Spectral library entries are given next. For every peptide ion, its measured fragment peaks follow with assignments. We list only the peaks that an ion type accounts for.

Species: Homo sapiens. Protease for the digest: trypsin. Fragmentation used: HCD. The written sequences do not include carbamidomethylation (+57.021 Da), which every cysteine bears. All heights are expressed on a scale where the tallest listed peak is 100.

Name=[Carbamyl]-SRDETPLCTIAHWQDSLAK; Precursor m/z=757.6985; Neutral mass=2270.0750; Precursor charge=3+
m/e	Rel. Int.	Ion
218.150	34.9	y2
262.085	35.6	internal CT
418.266	33.1	y4
492.752	21.9	y8^2
528.269	17.9	y9^2
632.266	28.5	b5
661.353	14.8	y6
712.837	20.9	b12^2
751.695	18.8	precursor-H2O^3
752.025	100.0	precursor-NH3^3
805.872	15.6	b13^2
820.415	12.2	y14^2
842.401	32.7	b7
847.431	44.4	y7
927.415	38.6	b15^2
961.928	14.3	b16-H2O^2
970.933	16.7	b16^2
971.434	28.0	b16^2 13C
984.488	46.0	y8
1018.965	16.7	b17-NH3^2
1027.476	20.5	b17^2
1055.524	44.9	y9
1062.998	27.9	b18^2
1103.471	21.3	b9
1287.608	23.3	b11
Assignment confidence: confident

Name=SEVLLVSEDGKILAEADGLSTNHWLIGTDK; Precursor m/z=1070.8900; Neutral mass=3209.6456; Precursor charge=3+
m/e	Rel. Int.	Ion
199.181	22.3	internal LL-CO
217.082	65.7	b2
227.175	10.4	internal LL
316.150	100.0	b3
411.221	7.9	b4-H2O
420.209	43.0	y4
429.235	57.3	b4
524.305	11.9	b5-H2O
533.290	22.9	y5
542.317	29.6	b5
623.377	10.0	b6-H2O
641.389	22.2	b6
646.376	21.7	y6
770.374	8.3	y14-NH3^2
814.412	10.4	y15^2
832.462	11.3	y7
914.453	10.0	y17^2
969.511	8.7	y8
1271.638	12.9	y11
1285.641	38.4	y24^2
1335.178	12.1	y25^2
1391.702	11.8	y26^2
1441.735	12.2	y13
1556.750	9.3	y14
Assignment confidence: confident

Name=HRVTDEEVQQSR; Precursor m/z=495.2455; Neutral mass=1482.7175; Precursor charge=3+
m/e	Rel. Int.	Ion
110.071	14.4	Imm-H
158.092	9.0	y1-NH3
175.119	32.2	y1
245.125	7.4	y2-NH3
262.151	19.5	y2
277.141	9.9	b2-NH3
294.168	11.6	b2
305.159	70.8	b5^2
369.680	44.3	b6^2
373.183	9.9	y3-NH3
390.209	49.0	y3
434.201	51.6	b7^2
500.257	13.6	y4-H2O
501.240	42.1	y4-NH3
518.268	100.0	y4
609.310	41.7	b5
617.336	55.7	y5
710.358	7.4	a6
738.353	36.5	b6
746.375	11.2	y6
839.400	28.4	a7
867.395	69.3	b7
Assignment confidence: confident